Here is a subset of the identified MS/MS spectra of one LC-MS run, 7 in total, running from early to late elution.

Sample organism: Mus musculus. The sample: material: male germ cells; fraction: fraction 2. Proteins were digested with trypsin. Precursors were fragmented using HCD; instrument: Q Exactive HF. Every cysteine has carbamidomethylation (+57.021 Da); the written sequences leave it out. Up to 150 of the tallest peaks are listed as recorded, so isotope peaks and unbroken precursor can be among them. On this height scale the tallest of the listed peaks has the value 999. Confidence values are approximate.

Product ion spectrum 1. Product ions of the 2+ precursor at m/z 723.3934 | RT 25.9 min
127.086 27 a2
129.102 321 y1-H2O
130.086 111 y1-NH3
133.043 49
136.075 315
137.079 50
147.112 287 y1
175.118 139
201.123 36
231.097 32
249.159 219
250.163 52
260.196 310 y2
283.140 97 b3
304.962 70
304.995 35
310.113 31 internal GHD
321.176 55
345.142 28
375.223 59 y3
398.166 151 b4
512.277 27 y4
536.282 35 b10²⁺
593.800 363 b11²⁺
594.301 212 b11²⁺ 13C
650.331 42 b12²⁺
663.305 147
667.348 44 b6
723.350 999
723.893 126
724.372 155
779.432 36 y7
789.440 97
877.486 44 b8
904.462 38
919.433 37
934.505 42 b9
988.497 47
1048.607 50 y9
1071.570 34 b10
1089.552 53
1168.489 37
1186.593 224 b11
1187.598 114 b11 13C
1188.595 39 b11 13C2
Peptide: PGQDIRPIGHDIK
Conf.: confident
Alternative assignments: none found
Modified residues: none | Explained intensity: 49% | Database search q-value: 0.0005 | Protein match: Gephyrin (Gphn, Q8BUV3)

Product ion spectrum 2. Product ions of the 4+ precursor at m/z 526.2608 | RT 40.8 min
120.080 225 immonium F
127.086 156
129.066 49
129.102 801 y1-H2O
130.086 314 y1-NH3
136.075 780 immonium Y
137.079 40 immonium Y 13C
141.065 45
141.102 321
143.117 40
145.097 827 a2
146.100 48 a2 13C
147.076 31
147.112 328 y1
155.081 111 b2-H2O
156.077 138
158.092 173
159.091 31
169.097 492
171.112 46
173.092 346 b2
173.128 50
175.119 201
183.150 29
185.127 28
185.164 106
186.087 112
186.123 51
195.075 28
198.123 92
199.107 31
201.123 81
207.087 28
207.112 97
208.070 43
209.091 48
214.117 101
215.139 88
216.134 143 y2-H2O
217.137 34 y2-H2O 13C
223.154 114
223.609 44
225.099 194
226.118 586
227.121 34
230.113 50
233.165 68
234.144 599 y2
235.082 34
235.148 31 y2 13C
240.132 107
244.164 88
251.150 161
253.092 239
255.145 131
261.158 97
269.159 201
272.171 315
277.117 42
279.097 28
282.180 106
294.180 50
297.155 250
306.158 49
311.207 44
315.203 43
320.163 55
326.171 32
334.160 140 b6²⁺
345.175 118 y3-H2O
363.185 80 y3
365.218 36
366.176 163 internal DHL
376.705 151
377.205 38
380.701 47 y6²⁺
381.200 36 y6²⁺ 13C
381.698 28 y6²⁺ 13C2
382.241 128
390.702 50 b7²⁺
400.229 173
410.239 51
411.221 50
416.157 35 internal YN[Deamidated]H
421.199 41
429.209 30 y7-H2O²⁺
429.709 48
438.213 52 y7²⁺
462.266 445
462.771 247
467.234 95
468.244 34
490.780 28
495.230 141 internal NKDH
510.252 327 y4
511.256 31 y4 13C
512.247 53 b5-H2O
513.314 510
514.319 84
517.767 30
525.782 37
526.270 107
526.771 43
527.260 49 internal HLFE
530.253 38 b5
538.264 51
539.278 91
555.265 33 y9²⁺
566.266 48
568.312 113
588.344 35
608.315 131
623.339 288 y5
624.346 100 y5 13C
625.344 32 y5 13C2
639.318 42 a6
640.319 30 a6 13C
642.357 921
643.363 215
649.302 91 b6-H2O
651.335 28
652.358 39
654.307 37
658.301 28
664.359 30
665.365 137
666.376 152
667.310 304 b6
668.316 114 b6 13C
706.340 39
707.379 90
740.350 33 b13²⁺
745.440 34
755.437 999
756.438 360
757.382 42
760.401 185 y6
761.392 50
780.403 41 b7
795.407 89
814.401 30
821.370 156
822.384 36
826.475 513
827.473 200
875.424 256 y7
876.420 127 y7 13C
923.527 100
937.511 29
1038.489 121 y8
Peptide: TANKDHLVNAYN[Deamidated]HLFESK
Conf.: confident
Alternative assignments: none found
Modified residues: deamidation on N12 | Explained intensity: 37% | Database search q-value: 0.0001 | Protein match: Peptidyl-prolyl cis-trans isomerase FKBP3 (Fkbp3, Q62446)

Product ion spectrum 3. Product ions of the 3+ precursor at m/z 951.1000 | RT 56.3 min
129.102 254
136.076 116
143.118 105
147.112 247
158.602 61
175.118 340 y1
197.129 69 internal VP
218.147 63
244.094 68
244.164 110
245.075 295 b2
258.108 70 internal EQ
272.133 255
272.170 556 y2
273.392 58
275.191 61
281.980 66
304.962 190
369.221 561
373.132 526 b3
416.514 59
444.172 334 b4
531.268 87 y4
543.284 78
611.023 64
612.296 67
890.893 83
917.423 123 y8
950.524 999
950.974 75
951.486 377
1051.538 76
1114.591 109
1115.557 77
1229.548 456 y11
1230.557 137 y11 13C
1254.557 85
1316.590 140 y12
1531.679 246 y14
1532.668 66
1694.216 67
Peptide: DEQAFPALSSSSVSQSPSQNSNACVPR as its M+1 isotope
Conf.: fairly confident
Alternative assignments: none found
Modified residues: only the fixed ones | Explained intensity: 43% | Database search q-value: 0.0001 | Protein match: OTU domain-containing protein 4 (Otud4, B2RRE7)

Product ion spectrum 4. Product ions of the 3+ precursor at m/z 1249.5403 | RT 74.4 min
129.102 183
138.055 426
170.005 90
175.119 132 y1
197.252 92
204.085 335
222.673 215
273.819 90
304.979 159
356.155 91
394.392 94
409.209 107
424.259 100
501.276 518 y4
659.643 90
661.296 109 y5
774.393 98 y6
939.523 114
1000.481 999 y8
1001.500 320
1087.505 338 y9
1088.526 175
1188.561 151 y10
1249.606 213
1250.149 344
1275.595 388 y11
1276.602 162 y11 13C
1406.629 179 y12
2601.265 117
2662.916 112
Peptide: GAEQDNPNQYSWGENYAASSGLMSTSPELCPTQR as its M+1 isotope
Conf.: fairly confident
Alternative assignments: none found
Modified residues: only the fixed ones | Explained intensity: 47% | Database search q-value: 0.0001 | Protein match: 4'-phosphopantetheine phosphatase (Pank4, Q80YV4)

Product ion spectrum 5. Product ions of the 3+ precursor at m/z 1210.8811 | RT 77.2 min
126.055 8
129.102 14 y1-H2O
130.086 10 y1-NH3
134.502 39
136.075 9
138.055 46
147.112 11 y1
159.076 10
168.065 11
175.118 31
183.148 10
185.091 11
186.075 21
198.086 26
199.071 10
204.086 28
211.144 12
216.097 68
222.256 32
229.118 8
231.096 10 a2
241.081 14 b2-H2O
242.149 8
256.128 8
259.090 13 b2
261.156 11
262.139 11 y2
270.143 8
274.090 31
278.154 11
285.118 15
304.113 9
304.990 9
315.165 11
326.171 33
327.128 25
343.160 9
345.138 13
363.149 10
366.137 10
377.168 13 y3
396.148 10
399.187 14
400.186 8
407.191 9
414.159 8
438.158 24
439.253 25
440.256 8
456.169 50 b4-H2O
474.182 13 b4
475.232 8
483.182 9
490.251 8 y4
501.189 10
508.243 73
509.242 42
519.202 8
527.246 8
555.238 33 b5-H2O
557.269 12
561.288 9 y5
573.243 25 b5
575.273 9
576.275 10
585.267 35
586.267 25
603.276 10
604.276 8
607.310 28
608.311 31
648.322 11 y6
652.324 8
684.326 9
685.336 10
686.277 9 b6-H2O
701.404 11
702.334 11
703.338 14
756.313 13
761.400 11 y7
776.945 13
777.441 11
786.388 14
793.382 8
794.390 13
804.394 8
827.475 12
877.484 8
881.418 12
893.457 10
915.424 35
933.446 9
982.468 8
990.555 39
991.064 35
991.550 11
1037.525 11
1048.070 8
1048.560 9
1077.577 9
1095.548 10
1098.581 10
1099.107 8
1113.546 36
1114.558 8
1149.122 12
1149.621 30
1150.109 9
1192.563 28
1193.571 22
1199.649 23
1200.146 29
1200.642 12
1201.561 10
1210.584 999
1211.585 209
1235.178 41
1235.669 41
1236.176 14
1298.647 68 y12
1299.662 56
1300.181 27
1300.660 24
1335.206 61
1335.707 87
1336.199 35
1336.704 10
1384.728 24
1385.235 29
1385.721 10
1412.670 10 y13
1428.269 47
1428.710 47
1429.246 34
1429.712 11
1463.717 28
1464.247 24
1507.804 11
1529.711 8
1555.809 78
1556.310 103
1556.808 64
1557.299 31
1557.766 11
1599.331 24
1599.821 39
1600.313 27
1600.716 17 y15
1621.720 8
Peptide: EESQVMGTGNLQSTMLEGHGMNPPDLDLSAIDDK as its M+1 isotope
Conf.: fairly confident
Alternative assignments: none found
Modified residues: none | Explained intensity: 8% | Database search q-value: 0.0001 | Protein match: HAUS augmin-like complex subunit 8 (Haus8, Q99L00)

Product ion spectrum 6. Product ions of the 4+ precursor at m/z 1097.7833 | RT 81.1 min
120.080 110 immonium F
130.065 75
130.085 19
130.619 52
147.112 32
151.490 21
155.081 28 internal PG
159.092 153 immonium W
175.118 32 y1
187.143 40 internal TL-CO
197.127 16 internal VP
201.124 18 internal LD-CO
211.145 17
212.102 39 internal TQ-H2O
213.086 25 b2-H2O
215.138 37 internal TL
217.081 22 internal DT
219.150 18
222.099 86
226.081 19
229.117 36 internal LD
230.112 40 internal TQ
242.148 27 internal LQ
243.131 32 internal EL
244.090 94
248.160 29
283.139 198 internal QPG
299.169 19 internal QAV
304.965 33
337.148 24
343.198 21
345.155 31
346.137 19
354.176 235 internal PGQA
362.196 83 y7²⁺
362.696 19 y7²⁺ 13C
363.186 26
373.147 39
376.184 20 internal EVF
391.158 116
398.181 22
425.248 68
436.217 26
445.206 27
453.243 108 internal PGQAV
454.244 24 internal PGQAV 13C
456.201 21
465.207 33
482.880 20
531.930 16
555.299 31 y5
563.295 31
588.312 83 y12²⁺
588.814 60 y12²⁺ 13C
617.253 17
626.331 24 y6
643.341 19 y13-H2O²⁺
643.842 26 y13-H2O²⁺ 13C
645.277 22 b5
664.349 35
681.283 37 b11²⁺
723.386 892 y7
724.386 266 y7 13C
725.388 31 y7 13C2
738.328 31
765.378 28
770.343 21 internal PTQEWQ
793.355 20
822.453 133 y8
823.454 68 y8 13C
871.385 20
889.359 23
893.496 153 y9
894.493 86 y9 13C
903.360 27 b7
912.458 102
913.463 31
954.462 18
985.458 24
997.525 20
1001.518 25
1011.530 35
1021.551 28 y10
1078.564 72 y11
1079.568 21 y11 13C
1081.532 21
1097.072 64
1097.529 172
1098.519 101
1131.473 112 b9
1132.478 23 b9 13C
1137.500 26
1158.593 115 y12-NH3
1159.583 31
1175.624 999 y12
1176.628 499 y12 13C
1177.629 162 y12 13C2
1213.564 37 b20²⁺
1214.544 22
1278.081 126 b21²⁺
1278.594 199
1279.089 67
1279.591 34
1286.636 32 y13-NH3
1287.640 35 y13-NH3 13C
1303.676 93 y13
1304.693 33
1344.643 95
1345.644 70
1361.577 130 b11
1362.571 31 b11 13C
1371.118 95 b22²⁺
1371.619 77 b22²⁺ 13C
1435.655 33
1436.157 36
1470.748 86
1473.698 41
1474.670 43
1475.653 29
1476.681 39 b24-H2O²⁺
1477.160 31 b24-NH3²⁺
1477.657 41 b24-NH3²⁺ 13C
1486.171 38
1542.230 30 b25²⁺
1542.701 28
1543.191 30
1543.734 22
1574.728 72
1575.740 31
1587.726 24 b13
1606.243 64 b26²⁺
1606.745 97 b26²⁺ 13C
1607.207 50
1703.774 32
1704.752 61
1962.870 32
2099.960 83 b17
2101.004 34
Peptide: ETREEEELDTEILEVFHPTQEWQTLQPGQAVPAGSHVR as its M+2 isotope
Conf.: fairly confident
Alternative assignments: none found
Modified residues: none | Explained intensity: 68% | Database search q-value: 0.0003 | Protein match: Nucleotide exchange factor SIL1 (Sil1, Q9EPK6)

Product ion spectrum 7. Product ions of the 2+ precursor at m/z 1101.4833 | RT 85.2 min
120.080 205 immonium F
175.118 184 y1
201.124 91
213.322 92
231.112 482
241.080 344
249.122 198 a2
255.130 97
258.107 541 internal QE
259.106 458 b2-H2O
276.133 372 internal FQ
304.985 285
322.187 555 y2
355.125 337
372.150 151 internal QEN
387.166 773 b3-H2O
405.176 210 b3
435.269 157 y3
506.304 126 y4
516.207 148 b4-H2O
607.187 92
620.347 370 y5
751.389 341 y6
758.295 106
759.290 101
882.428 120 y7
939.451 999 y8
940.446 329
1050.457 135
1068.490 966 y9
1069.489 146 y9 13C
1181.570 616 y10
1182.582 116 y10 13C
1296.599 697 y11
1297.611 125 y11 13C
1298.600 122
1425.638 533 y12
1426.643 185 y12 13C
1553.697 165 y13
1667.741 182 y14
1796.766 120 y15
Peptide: EFQENQEDIEGMMNAIFR as its M+1 isotope
Conf.: confident
Alternative assignments: none found
Modified residues: none | Explained intensity: 79% | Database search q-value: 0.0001 | Protein match: Cohesin subunit SA-3 (Stag3, O70576)